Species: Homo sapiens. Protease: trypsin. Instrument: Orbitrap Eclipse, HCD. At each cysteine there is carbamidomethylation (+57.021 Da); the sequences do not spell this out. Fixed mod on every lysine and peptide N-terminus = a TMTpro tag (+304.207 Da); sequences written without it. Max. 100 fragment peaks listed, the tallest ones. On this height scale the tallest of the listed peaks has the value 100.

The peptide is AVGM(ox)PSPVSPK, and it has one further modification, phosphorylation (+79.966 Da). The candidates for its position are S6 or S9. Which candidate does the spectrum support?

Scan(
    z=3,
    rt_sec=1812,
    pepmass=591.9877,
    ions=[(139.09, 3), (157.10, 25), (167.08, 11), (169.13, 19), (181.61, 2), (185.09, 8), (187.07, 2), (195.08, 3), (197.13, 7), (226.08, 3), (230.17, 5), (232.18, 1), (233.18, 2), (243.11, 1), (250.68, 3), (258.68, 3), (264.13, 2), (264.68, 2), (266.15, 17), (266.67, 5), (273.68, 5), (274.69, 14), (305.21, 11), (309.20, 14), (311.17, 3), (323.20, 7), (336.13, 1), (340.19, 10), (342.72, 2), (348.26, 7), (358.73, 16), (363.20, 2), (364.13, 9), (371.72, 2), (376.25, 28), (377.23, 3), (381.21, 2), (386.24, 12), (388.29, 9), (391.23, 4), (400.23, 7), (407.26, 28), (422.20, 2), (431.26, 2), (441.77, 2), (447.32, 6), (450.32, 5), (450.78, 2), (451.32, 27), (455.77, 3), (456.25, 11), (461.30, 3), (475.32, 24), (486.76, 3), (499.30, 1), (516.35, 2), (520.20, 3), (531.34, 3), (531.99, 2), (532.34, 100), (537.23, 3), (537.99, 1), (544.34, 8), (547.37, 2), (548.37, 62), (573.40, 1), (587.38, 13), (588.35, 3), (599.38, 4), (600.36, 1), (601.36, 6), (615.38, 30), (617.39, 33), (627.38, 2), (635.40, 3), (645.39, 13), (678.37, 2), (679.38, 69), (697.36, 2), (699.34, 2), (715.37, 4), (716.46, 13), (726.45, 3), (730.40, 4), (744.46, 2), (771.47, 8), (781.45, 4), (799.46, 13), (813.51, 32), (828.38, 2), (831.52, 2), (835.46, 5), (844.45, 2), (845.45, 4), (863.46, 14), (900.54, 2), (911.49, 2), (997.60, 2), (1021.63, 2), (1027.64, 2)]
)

The observation of y5(2+) at 456.25, y3 at 715.37 and b6 at 863.46 is consistent with S9 and inconsistent with S6. Site: S9. Peptide: AVGM(ox)PSPVS(ph)PK.

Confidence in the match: confident
Peak annotations:
157.10  int. VG
167.08  int. PS-18
169.13  int. PV-28
185.09  int. PS
197.13  int. PV
274.69  y2(2+)
305.21  tag ion
309.20  y3-98(2+)
348.26  a1
358.73  y4-98(2+)
364.13  int. PVS(ph)
376.25  b1
381.21  int. PSPV
407.26  y5-98(2+)
447.32  a2
450.78  y6-98(2+)
451.32  y1
456.25  y5(2+)
475.32  b2
499.30  y7-98(2+)
532.34  b3
548.37  y2
615.38  b4-64
617.39  y3-98
679.38  b4
697.36  y3-18
715.37  y3
716.46  y4-98
799.46  b6-64
813.51  y5-98
835.46  a6
845.45  b6-18
863.46  b6
900.54  y6-98
911.49  y5
997.60  y7-98